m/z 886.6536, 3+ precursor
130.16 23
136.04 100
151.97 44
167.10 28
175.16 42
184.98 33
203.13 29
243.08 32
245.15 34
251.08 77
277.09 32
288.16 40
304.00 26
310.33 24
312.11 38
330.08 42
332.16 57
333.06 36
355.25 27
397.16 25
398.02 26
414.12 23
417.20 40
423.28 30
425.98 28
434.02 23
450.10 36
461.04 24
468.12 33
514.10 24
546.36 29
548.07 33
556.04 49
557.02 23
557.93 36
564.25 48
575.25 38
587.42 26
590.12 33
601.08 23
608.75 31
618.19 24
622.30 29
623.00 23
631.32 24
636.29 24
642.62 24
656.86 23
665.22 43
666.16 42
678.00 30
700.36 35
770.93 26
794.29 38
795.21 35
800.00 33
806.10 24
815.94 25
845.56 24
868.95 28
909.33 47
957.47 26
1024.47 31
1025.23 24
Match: no reliable match
Precursor neutral mass: 2656.939 Da

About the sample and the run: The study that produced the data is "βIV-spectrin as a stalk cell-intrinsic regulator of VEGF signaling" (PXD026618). The sample was obtained from Mus musculus. For these measurements the instrument was Orbitrap Fusion Lumos. MS2 resolution: low (0.5 m/z tolerance).